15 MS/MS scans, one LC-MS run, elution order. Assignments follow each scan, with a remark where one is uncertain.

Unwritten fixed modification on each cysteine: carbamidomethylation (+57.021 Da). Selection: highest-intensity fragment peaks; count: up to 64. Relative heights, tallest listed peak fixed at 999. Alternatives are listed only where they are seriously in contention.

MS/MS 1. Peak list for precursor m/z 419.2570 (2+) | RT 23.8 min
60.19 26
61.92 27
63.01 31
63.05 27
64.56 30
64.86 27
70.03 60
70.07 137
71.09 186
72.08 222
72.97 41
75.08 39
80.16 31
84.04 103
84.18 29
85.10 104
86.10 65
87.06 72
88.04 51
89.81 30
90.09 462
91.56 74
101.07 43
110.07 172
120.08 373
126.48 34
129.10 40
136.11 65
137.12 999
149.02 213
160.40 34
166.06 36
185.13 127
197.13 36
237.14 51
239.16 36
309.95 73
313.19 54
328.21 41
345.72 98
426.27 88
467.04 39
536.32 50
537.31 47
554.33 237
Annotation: y1 +R[Label:13C(6)15N(4)] 185.13; y3 +QI 426.27; y5 +AG 554.33; immonium Q-NH3 84.04; immonium L/I 86.10; immonium Q 101.07; immonium F 120.08
Call: K[Label:13C(6)15N(2)]FAGQIR[Label:13C(6)15N(4)] 0.30; or none of these 0.70
Precursor neutral mass: 836.499 Da

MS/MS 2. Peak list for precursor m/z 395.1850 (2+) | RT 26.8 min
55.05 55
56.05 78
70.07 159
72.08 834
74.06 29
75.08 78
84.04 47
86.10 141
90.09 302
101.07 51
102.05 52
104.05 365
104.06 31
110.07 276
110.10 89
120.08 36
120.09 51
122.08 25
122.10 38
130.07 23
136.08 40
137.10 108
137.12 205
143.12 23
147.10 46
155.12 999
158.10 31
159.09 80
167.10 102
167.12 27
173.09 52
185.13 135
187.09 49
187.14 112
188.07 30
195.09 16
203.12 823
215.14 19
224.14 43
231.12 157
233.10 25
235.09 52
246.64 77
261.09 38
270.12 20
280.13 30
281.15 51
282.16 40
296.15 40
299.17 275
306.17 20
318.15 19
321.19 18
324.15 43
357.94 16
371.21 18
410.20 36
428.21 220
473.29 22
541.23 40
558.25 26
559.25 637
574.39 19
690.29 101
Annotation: y1 +R[Label:13C(6)15N(4)] 185.13; y3 +GG 299.17; y4 +E 428.21; y5 +M 559.25; y5++ 280.13; y6 +M 690.29; b2 +VM 231.12; y1-H2O 167.12; y2-H2O 224.14; y4-H2O 410.20; a2 203.12; internal-ME-CO 233.10; internal-ME 261.09; immonium V 72.08; immonium E-H2O 84.04; immonium E 102.05; immonium M 104.05
Call: VMMEGGR[Label:13C(6)15N(4)] 0.99
Calculated mass: 788.3548 Da
Precursor error: +0.8 ppm
Bond coverage: 5 of 6
Precursor neutral mass: 788.355 Da

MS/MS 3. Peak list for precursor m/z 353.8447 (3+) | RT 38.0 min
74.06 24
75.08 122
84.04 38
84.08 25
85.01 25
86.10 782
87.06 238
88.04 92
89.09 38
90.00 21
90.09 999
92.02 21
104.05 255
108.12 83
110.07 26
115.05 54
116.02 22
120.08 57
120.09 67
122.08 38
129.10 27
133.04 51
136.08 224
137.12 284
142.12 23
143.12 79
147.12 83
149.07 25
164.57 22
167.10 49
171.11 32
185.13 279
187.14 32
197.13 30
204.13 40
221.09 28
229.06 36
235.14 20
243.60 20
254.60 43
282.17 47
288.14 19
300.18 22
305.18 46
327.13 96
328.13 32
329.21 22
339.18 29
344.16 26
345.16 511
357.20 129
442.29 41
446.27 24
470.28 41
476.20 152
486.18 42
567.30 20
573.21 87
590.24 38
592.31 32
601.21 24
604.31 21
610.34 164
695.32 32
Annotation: y1 +R[Label:13C(6)15N(4)] 185.13; y2 +C 345.16; y3 +M 476.20; y4 +N 590.24; b2 +K[Label:13C(6)15N(2)]Y 300.18; b3 +G 357.20; b4 +L 470.28; y2-NH3 328.13; y2-NH3++ 164.57; y4-NH3 573.21; b2-H2O 282.17; b5-NH3 567.30; a3 329.21; a4 442.29; internal-GL-CO 143.12; internal-GL 171.11; internal-YG 221.09; immonium L/I 86.10; immonium N 87.06; immonium M 104.05; immonium C(cam) 133.04; immonium Y 136.08
Call: K[Label:13C(6)15N(2)]YGLNMCR[Label:13C(6)15N(4)] 0.99
Calculated mass: 1058.5120 Da
Precursor error: +0.2 ppm
Bond coverage: 6 of 7
Species: Homo sapiens
Precursor neutral mass: 1058.512 Da

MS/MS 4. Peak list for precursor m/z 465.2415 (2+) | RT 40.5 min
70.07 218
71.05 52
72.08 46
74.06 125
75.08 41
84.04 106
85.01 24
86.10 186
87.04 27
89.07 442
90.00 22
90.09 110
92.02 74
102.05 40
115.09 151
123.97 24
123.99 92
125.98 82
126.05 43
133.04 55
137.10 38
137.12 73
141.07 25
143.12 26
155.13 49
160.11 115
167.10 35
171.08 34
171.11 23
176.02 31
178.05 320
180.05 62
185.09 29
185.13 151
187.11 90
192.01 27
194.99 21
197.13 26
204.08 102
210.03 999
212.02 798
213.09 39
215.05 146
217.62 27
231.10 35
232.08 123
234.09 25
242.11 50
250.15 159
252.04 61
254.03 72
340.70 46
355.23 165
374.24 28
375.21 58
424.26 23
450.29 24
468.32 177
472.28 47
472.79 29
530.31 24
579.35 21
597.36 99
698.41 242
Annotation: y1 +R[Label:13C(6)15N(4)] 185.13; y3 +GI 355.23; y4 +L 468.32; y5 +E 597.36; y6 +T 698.41; b2 +AC 232.08; y5-H2O 579.35; y6-H2O++ 340.70; a2 204.08; immonium T 74.06; immonium E-H2O 84.04; immonium L/I 86.10; immonium E 102.05; immonium C(cam) 133.04
Call: ACTELGIR[Label:13C(6)15N(4)] 0.99
Calculated mass: 928.4676 Da
Precursor error: +0.9 ppm
Bond coverage: 5 of 7
Species: Homo sapiens
Precursor neutral mass: 928.468 Da

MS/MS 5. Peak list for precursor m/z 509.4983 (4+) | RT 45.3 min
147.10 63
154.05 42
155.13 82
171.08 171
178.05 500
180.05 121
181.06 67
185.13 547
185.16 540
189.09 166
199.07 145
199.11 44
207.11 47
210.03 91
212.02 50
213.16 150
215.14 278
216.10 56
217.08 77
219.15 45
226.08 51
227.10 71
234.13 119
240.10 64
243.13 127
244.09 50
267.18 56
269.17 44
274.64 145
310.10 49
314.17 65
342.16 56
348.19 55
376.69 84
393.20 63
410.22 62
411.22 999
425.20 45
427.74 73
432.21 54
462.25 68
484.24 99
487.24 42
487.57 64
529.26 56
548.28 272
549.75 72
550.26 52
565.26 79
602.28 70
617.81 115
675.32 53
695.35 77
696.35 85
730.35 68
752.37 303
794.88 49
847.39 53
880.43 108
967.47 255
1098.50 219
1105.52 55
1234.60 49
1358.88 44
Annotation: y1 +R[Label:13C(6)15N(4)] 185.13; y2 +E 314.17; y3 +P 411.22; y4 +H 548.28; y4++ 274.64; y5 +F 695.35; y6 +G 752.37; y6++ 376.69; y7 +Q 880.43; y8 +S 967.47; y8++ 484.24; y9 +M 1098.50; y9++ 549.75; y10++ +K[Label:13C(6)15N(2)] 617.81; y11++ +D 675.32; y14++ +SEQ 847.39; y14+++ 565.26; b2 +VL 213.16; y7-NH3++ 432.21; y12-H2O++ 730.35; y13-H2O++ 794.88; a2 185.16; internal-ES-CO 189.09; internal-ES-H2O 199.07; internal-PE-CO 199.11; internal-LE-CO 215.14; internal-SQ 216.10; internal-ES 217.08; internal-PE 227.10; internal-LE 243.13; internal-QD 244.09; internal-GFH 342.16
Call: VLESEQDK[Label:13C(6)15N(2)]MSQGFHPER[Label:13C(6)15N(4)] 0.99
Calculated mass: 2033.9596 Da
Precursor error: +2.2 ppm
Bond coverage: 13 of 16
Species: Homo sapiens
Precursor neutral mass: 2033.964 Da

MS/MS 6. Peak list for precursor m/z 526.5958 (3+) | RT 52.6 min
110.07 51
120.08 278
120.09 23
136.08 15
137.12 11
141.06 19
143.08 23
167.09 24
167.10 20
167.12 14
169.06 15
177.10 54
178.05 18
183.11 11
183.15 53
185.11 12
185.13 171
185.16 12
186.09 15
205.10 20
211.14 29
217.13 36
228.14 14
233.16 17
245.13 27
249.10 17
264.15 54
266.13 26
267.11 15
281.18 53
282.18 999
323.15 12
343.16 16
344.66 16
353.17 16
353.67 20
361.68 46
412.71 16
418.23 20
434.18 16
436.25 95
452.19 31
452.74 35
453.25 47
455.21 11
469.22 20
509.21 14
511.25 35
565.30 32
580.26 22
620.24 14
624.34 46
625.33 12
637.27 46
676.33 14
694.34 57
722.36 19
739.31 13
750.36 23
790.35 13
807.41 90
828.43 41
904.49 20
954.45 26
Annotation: y1 +R[Label:13C(6)15N(4)] 185.13; y2 +P 282.18; y4 +ND 511.25; y5 +L 624.34; y7 +GF 828.43; b2 +AN 186.09; b4 +EH 452.19; b5 +Q 580.26; b6 +G 637.27; b7 +I 750.36; b9 +GF 954.45; y1-H2O 167.12; b2-NH3 169.06; b4-H2O 434.18; b6-NH3 620.24; b8-NH3 790.35; b9-NH3++ 469.22; internal-GF-CO 177.10; internal-GF 205.10; internal-LN 228.14; internal-EH-H2O 249.10; internal-HQ 266.13; internal-EH 267.11; internal-HQG 323.15; internal-LND 343.16; internal-NEHQ 509.21; immonium H 110.07; immonium F 120.08
Call: ANEHQGIGFLNDPR[Label:13C(6)15N(4)] 0.99
Calculated mass: 1576.7622 Da
Precursor error: +2.2 ppm
Bond coverage: 9 of 13
Species: Homo sapiens
Precursor neutral mass: 1576.766 Da

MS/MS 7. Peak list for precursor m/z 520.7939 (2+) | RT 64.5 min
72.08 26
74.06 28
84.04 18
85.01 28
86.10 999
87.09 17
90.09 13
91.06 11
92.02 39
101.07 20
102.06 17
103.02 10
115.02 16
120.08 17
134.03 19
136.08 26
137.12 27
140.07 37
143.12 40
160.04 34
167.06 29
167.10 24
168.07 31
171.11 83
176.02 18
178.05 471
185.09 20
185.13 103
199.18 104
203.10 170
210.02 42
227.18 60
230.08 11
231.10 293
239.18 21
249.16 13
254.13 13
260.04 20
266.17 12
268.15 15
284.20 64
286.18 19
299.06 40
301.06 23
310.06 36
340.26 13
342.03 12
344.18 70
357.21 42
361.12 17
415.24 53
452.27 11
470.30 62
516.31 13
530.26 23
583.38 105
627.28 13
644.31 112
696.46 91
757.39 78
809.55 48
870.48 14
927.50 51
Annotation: y1 +R[Label:13C(6)15N(4)] 185.13; y3 +MV 415.24; y4 +D 530.26; y5 +N 644.31; y7 +LI 870.48; y8 +G 927.50; b2 +IG 171.11; b3 +L 284.20; b7 757.39; y5-NH3 627.28; a2 143.12; internal-LI-CO 199.18; internal-LI 227.18; internal-ND 230.08; internal-NDM 361.12; immonium V 72.08; immonium L/I 86.10
Call: IGLINDMVR[Label:13C(6)15N(4)] 0.99
Calculated mass: 1039.5724 Da
Precursor error: +0.8 ppm
Bond coverage: 8 of 8
Species: Homo sapiens
Precursor neutral mass: 1039.573 Da

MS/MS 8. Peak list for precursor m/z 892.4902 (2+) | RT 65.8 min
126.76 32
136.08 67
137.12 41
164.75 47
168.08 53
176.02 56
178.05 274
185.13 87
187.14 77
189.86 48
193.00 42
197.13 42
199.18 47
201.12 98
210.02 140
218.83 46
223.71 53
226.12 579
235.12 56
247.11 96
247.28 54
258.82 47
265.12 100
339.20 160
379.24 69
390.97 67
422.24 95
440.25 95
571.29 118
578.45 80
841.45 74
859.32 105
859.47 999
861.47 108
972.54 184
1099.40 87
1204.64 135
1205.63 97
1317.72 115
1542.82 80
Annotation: y1 +R[Label:13C(6)15N(4)] 185.13; y3 +PP 379.24; y8 859.47; y9 +I 972.54; y11 +TM 1204.64; y12 +I 1317.72; y14 +PQ 1542.82; b3 +LQP 339.20; y8-H2O 841.45; internal-PQITM 571.29
Call: LQPQITMIPPSAQPPR[Label:13C(6)15N(4)] 0.99
Calculated mass: 1782.9690 Da
Precursor error: -1.8 ppm
Bond coverage: 8 of 15
Species: Homo sapiens
Precursor neutral mass: 1782.966 Da

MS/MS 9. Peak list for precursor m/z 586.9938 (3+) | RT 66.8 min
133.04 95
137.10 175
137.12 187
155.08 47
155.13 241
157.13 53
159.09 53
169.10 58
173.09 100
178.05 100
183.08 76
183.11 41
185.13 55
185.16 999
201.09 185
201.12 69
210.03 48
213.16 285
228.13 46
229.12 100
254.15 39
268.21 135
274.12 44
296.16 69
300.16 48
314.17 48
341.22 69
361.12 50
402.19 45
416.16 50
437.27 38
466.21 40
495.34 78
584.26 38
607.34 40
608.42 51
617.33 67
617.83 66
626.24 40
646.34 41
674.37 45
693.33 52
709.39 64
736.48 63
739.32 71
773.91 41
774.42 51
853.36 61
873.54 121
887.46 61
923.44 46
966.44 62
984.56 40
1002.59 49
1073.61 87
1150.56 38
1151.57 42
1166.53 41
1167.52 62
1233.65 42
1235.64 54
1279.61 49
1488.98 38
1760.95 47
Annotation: y1 +K[Label:13C(6)15N(2)] 155.13; y2 +I 268.21; y4 +NL 495.34; y5 +I 608.42; y6 +Q 736.48; y7 +H 873.54; y7++ 437.27; y8 +E 1002.59; y9 +A 1073.61; y10 +C 1233.65; y10++ 617.33; y12++ +AL 709.39; y13++ +E 773.91; b2 +LV 213.16; b10 1151.57; y1-H2O 137.12; y8-H2O 984.56; a2 185.16; internal-AL-CO 157.13; internal-EA-CO 173.09; internal-EA-H2O 183.08; internal-AL 185.13; internal-EA 201.09; internal-VE-CO 201.12; internal-IN 228.13; internal-VE 229.12; internal-LC 274.12; internal-EAL-H2O 296.16; internal-VEA 300.16; internal-EAL 314.17; internal-INL 341.22; internal-CAE 361.12; internal-AEHQ 466.21; immonium C(cam) 133.04; y13++ M+1 774.42
Call: LVEALCAEHQINLIK[Label:13C(6)15N(2)] 0.99
Calculated mass: 1757.9589 Da
Precursor error: +0.4 ppm
Bond coverage: 11 of 14
Species: Homo sapiens
Precursor neutral mass: 1757.960 Da

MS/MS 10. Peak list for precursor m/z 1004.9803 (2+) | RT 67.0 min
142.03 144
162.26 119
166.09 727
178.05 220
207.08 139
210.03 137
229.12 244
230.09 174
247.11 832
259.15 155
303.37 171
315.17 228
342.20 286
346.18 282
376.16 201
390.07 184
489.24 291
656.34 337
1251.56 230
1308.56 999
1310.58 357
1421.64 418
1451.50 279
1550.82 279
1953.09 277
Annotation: y6 656.34; y11 1251.56; y12 +G 1308.56; y13 +L 1421.64; b2 +VM[Oxidation] 247.11; b3 +V 346.18; internal-VE 229.12; internal-VEL 342.20; internal-M[Oxidation]VE 376.16
Call: VM[Oxidation]VELLGSYTEDNASQAR[Label:13C(6)15N(4)] 0.90
Calculated mass: 2007.9447 Da
Precursor error: +0.7 ppm
Bond coverage: 6 of 17
Species: Homo sapiens
Precursor neutral mass: 2007.946 Da

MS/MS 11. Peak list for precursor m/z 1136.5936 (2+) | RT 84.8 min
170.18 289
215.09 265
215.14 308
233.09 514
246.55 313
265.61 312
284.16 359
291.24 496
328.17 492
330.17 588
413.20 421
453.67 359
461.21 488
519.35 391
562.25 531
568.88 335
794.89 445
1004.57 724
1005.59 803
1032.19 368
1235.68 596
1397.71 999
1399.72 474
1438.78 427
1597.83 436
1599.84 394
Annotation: y2 +K[Label:13C(6)15N(2)]K[Label:13C(6)15N(2)] 291.24; y4 +LD 519.35; y9 1004.57; y12 +YET 1397.71; y14 +SI 1597.83; b2 +MT 233.09; b4 +LD 461.21; b5 +T 562.25; b2-H2O 215.09; b3-H2O 328.17; internal-TL 215.14
Call: MTLDTLSIYETPSMGLLDK[Label:13C(6)15N(2)]K[Label:13C(6)15N(2)] 0.90
Calculated mass: 2271.1713 Da
Precursor error: +0.6 ppm
Bond coverage: 8 of 19
Species: Homo sapiens
Precursor neutral mass: 2271.173 Da

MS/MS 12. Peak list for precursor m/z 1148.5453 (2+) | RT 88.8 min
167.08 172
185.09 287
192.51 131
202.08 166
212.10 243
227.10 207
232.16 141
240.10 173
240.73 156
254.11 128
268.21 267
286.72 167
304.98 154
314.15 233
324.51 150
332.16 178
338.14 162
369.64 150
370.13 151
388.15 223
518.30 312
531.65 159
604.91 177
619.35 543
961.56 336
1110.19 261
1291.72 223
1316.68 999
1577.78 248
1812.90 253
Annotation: y2 +LK[Label:13C(6)15N(2)] 268.21; y4 +SY 518.30; y5 +T 619.35; y12 1316.68; y14 +FN 1577.78; b4 388.15; b4-H2O 370.13; internal-SP-H2O 167.08; internal-SP 185.09; internal-NS 202.08; internal-NP 212.10; internal-PE 227.10; internal-PSF-H2O 314.15; internal-PSF 332.16
Call: EGNSPSFFNPEEAATVTSYLK[Label:13C(6)15N(2)] 0.90
Calculated mass: 2295.0787 Da
Precursor error: -1.1 ppm
Bond coverage: 6 of 20
Species: Homo sapiens
Precursor neutral mass: 2295.076 Da

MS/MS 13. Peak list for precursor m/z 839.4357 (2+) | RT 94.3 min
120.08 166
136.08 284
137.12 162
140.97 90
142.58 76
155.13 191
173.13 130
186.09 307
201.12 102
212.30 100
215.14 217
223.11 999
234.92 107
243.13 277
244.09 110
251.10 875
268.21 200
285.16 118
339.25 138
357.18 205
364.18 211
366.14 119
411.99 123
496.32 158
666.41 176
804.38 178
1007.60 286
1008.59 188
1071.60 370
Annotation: y1 +K[Label:13C(6)15N(2)] 155.13; y2 +L 268.21; y4 +LD 496.32; y9 1071.60; b2 +SY 251.10; b3 +L 364.18; y1-H2O 137.12; y9-CH4SO 1007.60; a2 223.11; internal-LE-CO 215.14; internal-LE 243.13; internal-EN 244.09; internal-LEN 357.18; immonium F 120.08; immonium Y 136.08
Call: SYLENPAFM[Oxidation]LLDLK[Label:13C(6)15N(2)] 0.90
Calculated mass: 1676.8575 Da
Precursor error: -0.4 ppm
Bond coverage: 6 of 13
Species: Homo sapiens
Precursor neutral mass: 1676.857 Da

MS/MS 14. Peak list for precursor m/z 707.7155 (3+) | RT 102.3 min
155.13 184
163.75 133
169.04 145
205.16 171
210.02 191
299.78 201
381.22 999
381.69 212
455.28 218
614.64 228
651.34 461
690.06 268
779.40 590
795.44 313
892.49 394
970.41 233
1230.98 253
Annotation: y1 +K[Label:13C(6)15N(2)] 155.13; y3 +PE 381.22; y7 795.44; b6 651.34; b7 +Q 779.40; b8 +L 892.49; b7-NH3++ 381.69
Call: DIHTLAQLISAYSLVDPEK[Label:13C(6)15N(2)] 0.90
Calculated mass: 2120.1245 Da
Precursor error: +0.1 ppm
Bond coverage: 6 of 18
Species: Homo sapiens
Precursor neutral mass: 2120.125 Da

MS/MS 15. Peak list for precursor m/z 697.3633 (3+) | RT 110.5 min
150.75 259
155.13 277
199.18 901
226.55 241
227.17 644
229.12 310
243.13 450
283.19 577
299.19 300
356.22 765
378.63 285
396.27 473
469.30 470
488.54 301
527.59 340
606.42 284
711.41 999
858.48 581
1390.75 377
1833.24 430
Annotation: y1 +K[Label:13C(6)15N(2)] 155.13; y2 +Q 283.19; y3 +L 396.27; y6 +DSL 711.41; y7 +F 858.48; b2 +LL 227.17; b3 +E 356.22; b4 +L 469.30; a2 199.18; internal-LD 229.12; internal-LE 243.13
Call: LLELLDEGSDFFDSLLQK[Label:13C(6)15N(2)] 0.90
Calculated mass: 2089.0711 Da
Precursor error: -1.4 ppm
Bond coverage: 8 of 17
Species: Homo sapiens
Precursor neutral mass: 2089.068 Da

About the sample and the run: Source species: Homo sapiens. The study identifies proteins bound to the translation initiation factor eIF4A1 in HEK293 cells. Lysates from unlabelled naive cells and heavy-labelled cells expressing SBP-tagged eIF4A1 were subjected to streptavidin pulldown and pooled for a single SILAC LC-MS/MS analysis. Conditions of this sample: strain: HEK293; material: cells; extract: streptavidin pulldown; silac mix: light naive cells vs heavy SBP-tagged eIF4A1-expressing cells. Peptides were generated by digestion with trypsin. Data were collected on Q Exactive.